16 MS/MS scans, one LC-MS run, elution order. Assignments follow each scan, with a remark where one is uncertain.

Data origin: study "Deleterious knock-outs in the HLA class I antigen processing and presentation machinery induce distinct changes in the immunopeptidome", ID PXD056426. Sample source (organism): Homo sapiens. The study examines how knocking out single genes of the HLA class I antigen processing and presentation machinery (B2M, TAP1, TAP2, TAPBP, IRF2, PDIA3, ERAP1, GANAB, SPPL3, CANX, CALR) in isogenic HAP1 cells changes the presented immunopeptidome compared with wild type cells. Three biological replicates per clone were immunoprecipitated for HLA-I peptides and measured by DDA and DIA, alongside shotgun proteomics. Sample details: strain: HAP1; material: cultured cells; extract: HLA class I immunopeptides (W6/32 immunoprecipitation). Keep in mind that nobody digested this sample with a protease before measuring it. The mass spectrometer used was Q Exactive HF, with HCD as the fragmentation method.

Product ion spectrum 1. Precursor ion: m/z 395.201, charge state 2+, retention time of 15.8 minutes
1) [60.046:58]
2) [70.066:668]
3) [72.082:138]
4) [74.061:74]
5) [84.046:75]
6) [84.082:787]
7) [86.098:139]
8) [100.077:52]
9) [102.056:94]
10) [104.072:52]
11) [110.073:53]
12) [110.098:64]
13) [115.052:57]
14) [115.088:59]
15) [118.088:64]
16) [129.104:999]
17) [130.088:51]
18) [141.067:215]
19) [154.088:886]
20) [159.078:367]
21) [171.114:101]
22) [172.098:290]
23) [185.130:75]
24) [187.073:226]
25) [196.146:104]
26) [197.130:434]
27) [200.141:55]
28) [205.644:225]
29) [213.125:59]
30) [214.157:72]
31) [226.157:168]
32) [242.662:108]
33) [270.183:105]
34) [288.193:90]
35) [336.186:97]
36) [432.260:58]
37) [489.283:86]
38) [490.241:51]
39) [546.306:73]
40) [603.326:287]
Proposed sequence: GEGGGGSRL
Certainty: 99%
Formula: C30H52N12O13
Calculated mass: 788.3777 Da
Intensity explained: 19%
Cleavages seen: 4 of 8
Stretches of unproven order: G1-E2, G6-L9
Ion assignments:
60.05: immonium S
84.05: immonium E-H2O
86.10: immonium L/I
102.06: immonium E
159.08: a2
187.07: b2
432.26: y4
489.28: y5
546.31: y6
603.33: y7

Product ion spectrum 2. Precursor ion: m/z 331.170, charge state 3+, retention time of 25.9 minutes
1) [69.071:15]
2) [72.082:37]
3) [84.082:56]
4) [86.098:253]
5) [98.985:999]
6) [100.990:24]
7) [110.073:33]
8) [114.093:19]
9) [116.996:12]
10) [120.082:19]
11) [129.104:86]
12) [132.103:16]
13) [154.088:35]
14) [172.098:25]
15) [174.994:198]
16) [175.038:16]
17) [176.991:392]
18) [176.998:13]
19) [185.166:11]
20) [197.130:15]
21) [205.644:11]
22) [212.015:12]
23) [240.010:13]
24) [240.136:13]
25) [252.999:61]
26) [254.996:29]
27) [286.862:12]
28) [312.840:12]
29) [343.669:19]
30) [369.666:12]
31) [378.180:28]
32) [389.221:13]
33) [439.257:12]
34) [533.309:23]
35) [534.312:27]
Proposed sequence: KEFSGHSSL
Certainty: 90%
Formula: C43H66N12O15
Calculated mass: 990.4771 Da
Intensity explained: 18%
Cleavages seen: 2 of 8
Stretches of unproven order: K1-H6
Ion assignments:
84.08: immonium K-NH3
86.10: immonium L/I
110.07: immonium H
114.09: y1-H2O
120.08: immonium F
132.10: y1
240.14: b2-H2O
343.67: b6^2+
378.18: b7-H2O^2+

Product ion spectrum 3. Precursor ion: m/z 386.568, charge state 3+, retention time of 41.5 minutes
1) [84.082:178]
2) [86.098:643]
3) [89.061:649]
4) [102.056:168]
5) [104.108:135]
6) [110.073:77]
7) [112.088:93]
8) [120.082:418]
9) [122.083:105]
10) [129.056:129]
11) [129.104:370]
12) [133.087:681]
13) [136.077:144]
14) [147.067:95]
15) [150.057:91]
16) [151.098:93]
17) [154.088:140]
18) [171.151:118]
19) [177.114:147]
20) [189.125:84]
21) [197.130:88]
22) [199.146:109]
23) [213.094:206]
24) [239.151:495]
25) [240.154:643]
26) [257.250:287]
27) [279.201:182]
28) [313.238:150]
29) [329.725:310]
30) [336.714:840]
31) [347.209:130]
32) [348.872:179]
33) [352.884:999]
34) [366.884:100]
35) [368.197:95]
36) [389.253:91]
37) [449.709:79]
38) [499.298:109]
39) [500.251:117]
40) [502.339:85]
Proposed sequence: RLDDRIIRT
Certainty: 90%
Formula: C48H88N18O15
Calculated mass: 1156.6677 Da
Intensity explained: 16%
Cleavages seen: 3 of 8
Stretches of unproven order: R1-D4, I7-T9
Ion assignments:
86.10: immonium L/I
102.06: y1-H2O
112.09: immonium R-NH3
329.73: y5^2+
368.20: b3-NH3
389.25: y3
500.25: b4
502.34: y4

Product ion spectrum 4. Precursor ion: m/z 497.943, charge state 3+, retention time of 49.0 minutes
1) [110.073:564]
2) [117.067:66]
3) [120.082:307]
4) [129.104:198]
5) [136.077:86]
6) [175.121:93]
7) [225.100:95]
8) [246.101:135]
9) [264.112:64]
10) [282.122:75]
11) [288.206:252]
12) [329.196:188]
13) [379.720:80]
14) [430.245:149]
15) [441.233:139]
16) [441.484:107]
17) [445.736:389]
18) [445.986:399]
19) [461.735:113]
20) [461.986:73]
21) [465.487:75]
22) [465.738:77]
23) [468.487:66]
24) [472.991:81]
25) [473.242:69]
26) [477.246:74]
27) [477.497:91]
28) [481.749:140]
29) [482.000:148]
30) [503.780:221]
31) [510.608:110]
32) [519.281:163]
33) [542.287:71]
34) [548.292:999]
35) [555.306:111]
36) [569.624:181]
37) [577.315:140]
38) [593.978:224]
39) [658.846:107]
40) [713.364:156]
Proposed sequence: REIAQDFKTDLR
Certainty: 90%
Formula: C64H106N20O21
Calculated mass: 1490.7841 Da
Intensity explained: 12%
Cleavages seen: 3 of 11
Stretches of unproven order: R1-D6, F7-D10
Ion assignments:
120.08: immonium F
175.12: y1
288.21: y2
713.36: b6

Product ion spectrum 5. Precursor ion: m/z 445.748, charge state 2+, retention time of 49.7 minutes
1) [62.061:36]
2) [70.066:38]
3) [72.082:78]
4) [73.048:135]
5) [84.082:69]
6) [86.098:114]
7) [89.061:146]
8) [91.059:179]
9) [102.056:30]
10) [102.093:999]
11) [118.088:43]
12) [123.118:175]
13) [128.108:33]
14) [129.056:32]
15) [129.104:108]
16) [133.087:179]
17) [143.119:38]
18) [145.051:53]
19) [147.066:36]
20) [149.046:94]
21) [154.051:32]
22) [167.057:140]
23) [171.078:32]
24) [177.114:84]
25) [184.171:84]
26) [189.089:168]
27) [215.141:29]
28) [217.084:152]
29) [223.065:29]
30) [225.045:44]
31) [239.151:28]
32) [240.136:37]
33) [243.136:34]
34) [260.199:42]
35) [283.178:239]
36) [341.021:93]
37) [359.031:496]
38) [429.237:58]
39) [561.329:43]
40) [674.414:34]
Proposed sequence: SELTAEKL
Certainty: 70%
Not ruled out: TDITEAIK (20%)
Ion assignments, assuming the first:
84.08: immonium K-NH3
86.10: immonium L/I
102.06: immonium E
189.09: a2
217.08: b2
260.20: y2
561.33: y5
674.41: y6

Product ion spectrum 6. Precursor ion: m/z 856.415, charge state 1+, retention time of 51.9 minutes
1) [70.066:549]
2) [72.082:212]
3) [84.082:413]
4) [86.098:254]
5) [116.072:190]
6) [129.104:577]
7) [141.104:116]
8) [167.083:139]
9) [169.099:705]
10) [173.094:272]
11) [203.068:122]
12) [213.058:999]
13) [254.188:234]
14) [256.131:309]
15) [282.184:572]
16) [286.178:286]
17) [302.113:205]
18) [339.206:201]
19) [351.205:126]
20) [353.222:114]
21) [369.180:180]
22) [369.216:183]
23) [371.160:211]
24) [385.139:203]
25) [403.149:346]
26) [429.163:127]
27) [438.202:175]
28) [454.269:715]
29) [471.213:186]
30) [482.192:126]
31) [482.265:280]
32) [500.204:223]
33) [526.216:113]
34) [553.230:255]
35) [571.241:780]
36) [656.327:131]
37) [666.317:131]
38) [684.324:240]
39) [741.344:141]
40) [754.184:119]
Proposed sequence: AEDSPAIGP
Certainty: 95%
Formula: C36H57N9O15
Calculated mass: 855.3974 Da
Intensity explained: 64%
Cleavages seen: 6 of 8
Stretches of unproven order: A1-E2, D3-S4
Ion assignments:
70.07: immonium P
86.10: immonium L/I
116.07: y1
141.10: internal PA-CO
169.10: internal PA
173.09: y2
203.07: internal DS
256.13: internal SPA
282.18: internal PAI
286.18: y3
339.21: y4-H2O
369.22: internal SPAI
371.16: internal DSPA
385.14: b4-H2O
403.15: b4
429.16: internal EDSP
454.27: y5
482.19: b5-H2O
500.20: b5
553.23: b6-H2O
571.24: b6
656.33: y7
666.32: b7-H2O
684.32: b7
741.34: b8

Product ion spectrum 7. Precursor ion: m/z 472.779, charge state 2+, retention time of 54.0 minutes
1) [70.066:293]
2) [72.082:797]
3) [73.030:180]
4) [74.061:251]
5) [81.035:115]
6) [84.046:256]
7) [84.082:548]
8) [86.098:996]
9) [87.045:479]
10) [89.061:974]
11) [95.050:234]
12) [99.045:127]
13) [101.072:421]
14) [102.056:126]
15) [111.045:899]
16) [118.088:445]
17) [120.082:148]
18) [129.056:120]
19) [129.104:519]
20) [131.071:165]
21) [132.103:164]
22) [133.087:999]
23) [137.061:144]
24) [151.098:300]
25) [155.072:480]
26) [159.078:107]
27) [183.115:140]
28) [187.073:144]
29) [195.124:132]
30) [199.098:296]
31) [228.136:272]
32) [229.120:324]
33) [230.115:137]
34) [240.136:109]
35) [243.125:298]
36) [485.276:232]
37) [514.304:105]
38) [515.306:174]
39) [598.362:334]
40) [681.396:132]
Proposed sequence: KEIGGLTQV
Certainty: 45%
Not ruled out: KELNLTNI (40%)
Ion assignments, assuming the first:
72.08: immonium V
74.06: immonium T
84.05: immonium E-H2O
84.08: immonium K-NH3
86.10: immonium L/I
101.07: immonium Q
102.06: immonium E
118.09: y1
228.14: y2-H2O
229.12: y2-NH3
240.14: b2-H2O
485.28: b5
598.36: b6
681.40: b7-H2O

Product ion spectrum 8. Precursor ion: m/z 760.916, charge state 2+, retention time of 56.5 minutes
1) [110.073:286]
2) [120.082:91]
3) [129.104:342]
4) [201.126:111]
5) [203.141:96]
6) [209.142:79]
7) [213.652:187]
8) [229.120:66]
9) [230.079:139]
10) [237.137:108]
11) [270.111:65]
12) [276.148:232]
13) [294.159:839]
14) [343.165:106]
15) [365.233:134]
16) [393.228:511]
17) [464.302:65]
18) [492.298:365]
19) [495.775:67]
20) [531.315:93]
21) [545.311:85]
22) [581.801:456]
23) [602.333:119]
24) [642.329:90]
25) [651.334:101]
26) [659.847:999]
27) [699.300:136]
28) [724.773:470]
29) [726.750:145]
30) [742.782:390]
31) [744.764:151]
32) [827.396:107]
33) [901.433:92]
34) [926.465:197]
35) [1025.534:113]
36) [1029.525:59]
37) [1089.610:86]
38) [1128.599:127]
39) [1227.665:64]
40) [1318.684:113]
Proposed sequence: GVHVVKPGDTVNDIA
Certainty: 99%
Formula: C66H109N19O22
Calculated mass: 1519.7995 Da
Intensity explained: 67%
Cleavages seen: 8 of 14
Stretches of unproven order: G1-H3, P7-T10, I14-A15
Ion assignments:
110.07: immonium H
129.10: a2
201.13: internal TV
203.14: y2
209.14: internal VH-CO
229.12: internal DI
230.08: internal ND
237.14: internal VH
270.11: internal PGD
276.15: b3-H2O
294.16: b3
343.17: internal NDI
365.23: a4
393.23: b4
464.30: a5
492.30: b5
495.78: b10^2+
545.31: b11^2+
602.33: b12^2+
651.33: b13-NH3^2+
659.85: b13^2+
901.43: y9
1029.53: y10
1089.61: b11
1128.60: y11
1227.67: y12
1318.68: b13

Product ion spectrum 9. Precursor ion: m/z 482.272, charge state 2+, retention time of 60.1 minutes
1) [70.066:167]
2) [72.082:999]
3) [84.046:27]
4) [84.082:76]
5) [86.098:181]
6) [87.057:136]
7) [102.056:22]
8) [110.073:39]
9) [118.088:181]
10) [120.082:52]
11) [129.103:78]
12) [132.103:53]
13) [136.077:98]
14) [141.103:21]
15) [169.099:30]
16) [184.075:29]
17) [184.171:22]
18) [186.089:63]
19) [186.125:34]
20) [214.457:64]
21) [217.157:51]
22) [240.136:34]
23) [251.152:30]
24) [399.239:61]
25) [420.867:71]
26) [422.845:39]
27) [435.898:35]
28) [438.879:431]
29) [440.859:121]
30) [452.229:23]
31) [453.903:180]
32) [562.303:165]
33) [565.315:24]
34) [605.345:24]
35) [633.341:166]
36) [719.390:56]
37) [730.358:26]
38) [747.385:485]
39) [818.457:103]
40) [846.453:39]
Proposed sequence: RELYANVV
Certainty: 99%
Formula: C43H70N12O13
Calculated mass: 962.5185 Da
Intensity explained: 64%
Cleavages seen: 5 of 7
Stretches of unproven order: R1-L3
Ion assignments:
72.08: immonium V
84.05: immonium E-H2O
86.10: immonium L/I
87.06: immonium N
102.06: immonium E
118.09: y1
136.08: immonium Y
186.09: internal AN
217.16: y2
399.24: b3
562.30: b4
605.35: a5
633.34: b5
719.39: a6
730.36: b6-NH3
747.39: b6
818.46: a7
846.45: b7

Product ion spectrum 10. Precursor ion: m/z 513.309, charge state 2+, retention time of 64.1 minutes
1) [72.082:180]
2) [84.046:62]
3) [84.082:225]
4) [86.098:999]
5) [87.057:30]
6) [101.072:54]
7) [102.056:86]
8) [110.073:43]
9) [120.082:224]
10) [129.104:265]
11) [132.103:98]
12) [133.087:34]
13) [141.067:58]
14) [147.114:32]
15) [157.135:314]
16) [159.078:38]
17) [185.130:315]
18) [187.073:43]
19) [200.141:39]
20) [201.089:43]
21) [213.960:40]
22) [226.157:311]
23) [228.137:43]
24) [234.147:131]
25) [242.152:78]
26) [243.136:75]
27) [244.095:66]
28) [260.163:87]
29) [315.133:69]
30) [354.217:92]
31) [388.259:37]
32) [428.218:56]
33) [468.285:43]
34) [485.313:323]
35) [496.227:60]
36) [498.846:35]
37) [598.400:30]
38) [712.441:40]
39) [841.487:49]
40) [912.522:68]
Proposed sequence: IAENLPKQL
Certainty: 99%
Formula: C46H80N12O14
Calculated mass: 1024.5917 Da
Intensity explained: 76%
Cleavages seen: 8 of 8
Stretches of unproven order: none
Ion assignments:
84.05: immonium E-H2O
84.08: immonium K-NH3
86.10: immonium L/I
87.06: immonium N
101.07: immonium Q
102.06: immonium E
132.10: y1
157.14: a2
185.13: b2
200.14: internal NL-CO
201.09: internal AE
226.16: internal PK
228.14: internal NL
242.15: y2-H2O
243.14: y2-NH3
244.10: internal EN
260.16: y2
315.13: internal AEN
354.22: internal PKQ
388.26: y3
428.22: b4
468.29: y4-NH3
485.31: y4
598.40: y5
712.44: y6
841.49: y7
912.52: y8

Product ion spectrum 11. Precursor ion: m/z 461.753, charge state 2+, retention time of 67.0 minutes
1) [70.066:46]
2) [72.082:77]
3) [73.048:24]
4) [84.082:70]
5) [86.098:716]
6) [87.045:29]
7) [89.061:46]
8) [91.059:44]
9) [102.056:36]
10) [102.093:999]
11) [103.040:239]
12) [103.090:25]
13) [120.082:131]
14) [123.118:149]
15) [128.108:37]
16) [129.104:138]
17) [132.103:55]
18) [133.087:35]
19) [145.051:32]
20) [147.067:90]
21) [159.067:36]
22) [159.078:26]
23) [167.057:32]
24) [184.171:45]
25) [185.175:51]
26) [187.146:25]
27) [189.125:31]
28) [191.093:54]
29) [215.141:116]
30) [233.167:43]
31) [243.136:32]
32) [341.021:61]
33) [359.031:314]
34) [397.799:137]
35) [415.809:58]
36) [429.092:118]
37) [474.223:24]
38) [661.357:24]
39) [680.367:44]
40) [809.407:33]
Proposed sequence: IEKTDFGI
Certainty: 60%
Not ruled out: LEQTYVGI (15%); IEDKTFGL (10%); anything else (15%)
Ion assignments, assuming the first:
84.08: immonium K-NH3
86.10: immonium L/I
102.06: immonium E
120.08: immonium F
132.10: y1
189.13: y2
215.14: a2
243.14: b2
474.22: internal EKTD
680.37: y6
809.41: y7

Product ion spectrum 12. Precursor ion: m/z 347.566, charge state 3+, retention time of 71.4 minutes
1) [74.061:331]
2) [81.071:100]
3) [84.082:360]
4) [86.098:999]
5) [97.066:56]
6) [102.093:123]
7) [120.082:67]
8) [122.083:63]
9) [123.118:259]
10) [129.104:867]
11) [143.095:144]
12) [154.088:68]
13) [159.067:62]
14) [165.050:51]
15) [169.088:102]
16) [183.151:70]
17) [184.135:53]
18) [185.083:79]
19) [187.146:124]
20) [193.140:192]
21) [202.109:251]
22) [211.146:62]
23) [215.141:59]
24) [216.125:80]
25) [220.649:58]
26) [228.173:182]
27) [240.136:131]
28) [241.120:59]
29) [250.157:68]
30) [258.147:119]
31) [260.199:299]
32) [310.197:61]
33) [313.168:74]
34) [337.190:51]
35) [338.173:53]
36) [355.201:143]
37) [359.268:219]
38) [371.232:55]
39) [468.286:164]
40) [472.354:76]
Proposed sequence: KEPLTIVKL
Certainty: 99%
Formula: C49H89N11O13
Calculated mass: 1039.6641 Da
Intensity explained: 47%
Cleavages seen: 6 of 8
Stretches of unproven order: K1-E2, K8-L9
Ion assignments:
74.06: immonium T
84.08: immonium K-NH3
86.10: immonium L/I
240.14: b2-H2O
241.12: b2-NH3
258.15: b2
260.20: y2
337.19: b3-H2O
338.17: b3-NH3
355.20: b3
359.27: y3
468.29: b4
472.35: y4

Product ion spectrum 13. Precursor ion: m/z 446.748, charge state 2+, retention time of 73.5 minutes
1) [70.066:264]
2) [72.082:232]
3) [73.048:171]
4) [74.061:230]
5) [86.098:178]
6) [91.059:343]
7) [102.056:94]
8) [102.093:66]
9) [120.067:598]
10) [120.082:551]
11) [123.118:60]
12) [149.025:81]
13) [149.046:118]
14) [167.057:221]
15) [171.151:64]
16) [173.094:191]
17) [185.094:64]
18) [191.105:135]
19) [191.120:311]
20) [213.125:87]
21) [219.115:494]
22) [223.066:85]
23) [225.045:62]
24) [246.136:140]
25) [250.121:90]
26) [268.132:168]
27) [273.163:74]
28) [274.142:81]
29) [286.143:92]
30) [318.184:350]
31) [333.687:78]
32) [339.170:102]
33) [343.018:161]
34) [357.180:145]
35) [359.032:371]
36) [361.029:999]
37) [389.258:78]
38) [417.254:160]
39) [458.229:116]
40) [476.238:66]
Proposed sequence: FAVVPSTAT
Certainty: 99%
Formula: C41H65N9O13
Calculated mass: 891.4702 Da
Intensity explained: 55%
Cleavages seen: 5 of 8
Stretches of unproven order: F1-A2, P5-T7
Ion assignments:
70.07: immonium P
72.08: immonium V
74.06: immonium T
102.06: y1-H2O
120.07: y1
120.08: immonium F
173.09: y2-H2O
185.09: internal PS
191.11: y2
191.12: a2
219.12: b2
268.13: internal PST-H2O
274.14: y3-H2O
286.14: internal PST
318.18: b3
357.18: internal PSTA
389.26: a4
417.25: b4
458.23: y5-H2O
476.24: y5

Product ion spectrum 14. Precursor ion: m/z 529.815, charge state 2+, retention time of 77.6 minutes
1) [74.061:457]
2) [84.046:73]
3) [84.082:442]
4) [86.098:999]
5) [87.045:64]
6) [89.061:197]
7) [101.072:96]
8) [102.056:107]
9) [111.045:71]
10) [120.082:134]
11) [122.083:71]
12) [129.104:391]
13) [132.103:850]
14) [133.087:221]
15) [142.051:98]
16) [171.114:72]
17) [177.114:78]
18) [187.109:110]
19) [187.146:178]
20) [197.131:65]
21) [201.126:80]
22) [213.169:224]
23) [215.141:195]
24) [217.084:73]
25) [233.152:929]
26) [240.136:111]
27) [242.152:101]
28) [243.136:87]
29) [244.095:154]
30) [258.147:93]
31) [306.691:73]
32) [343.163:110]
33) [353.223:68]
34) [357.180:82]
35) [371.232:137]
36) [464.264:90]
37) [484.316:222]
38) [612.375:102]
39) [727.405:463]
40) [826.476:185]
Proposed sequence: KEIIQDVTL
Certainty: 99%
Formula: C47H83N11O16
Calculated mass: 1057.6019 Da
Intensity explained: 75%
Cleavages seen: 7 of 8
Stretches of unproven order: K1-E2
Ion assignments:
74.06: immonium T
84.05: immonium E-H2O
84.08: immonium K-NH3
86.10: immonium L/I
101.07: immonium Q
102.06: immonium E
132.10: y1
201.13: internal VT
215.14: y2-H2O
233.15: y2
240.14: b2-H2O
242.15: internal IQ
243.14: internal EI
244.10: internal QD
258.15: b2
306.69: b5^2+
343.16: internal QDV
353.22: b3-H2O
357.18: internal IQD
371.23: b3
464.26: b8^2+
484.32: b4
612.38: b5
727.41: b6
826.48: b7

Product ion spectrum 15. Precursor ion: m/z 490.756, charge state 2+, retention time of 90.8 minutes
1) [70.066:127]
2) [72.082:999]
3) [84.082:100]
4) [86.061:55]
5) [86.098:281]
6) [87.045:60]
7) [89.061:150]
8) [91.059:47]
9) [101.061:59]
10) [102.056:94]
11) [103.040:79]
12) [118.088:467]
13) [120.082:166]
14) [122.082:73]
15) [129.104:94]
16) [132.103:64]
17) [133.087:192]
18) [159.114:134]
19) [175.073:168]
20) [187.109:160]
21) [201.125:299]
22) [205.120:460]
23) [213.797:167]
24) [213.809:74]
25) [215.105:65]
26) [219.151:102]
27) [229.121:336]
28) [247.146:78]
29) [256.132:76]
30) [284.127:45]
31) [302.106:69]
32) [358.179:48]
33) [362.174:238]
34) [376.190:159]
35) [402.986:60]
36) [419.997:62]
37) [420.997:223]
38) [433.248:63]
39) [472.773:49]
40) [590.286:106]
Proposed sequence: VEFVDVSSV
Certainty: 99%
Formula: C44H69N9O16
Calculated mass: 979.4862 Da
Intensity explained: 62%
Cleavages seen: 5 of 8
Stretches of unproven order: V1-E2, V4-D5, V6-S7
Ion assignments:
72.08: immonium V
102.06: immonium E
118.09: y1
120.08: immonium F
175.07: internal SS
187.11: y2-H2O
201.13: a2
205.12: y2
215.11: internal VD
219.15: internal FV-CO
229.12: b2
247.15: internal FV
358.18: b3-H2O
362.17: internal FVD
376.19: b3
590.29: b5

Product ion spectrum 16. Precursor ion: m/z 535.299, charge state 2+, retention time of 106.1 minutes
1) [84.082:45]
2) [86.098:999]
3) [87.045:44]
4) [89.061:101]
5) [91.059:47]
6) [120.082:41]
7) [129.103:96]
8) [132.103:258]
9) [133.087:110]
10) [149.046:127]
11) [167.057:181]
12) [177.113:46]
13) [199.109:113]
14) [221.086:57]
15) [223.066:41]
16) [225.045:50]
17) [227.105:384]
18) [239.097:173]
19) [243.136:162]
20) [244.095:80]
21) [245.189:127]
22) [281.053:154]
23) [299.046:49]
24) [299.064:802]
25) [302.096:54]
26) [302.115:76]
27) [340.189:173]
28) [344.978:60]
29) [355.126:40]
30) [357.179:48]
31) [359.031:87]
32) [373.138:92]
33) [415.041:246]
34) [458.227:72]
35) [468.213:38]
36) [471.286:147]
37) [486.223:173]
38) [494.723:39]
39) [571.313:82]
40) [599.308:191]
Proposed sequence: IEENIPELL
Certainty: 99%
Formula: C48H80N10O17
Calculated mass: 1068.5703 Da
Intensity explained: 44%
Cleavages seen: 5 of 8
Stretches of unproven order: I1-E2, E3-N4, P6-E7
Ion assignments:
86.10: immonium L/I
132.10: y1
243.14: b2
245.19: y2
340.19: internal IPE
355.13: internal EEN-H2O
357.18: internal ENI
373.14: internal EEN
458.23: a4
468.21: b4-H2O
471.29: y4
486.22: b4
571.31: a5
599.31: b5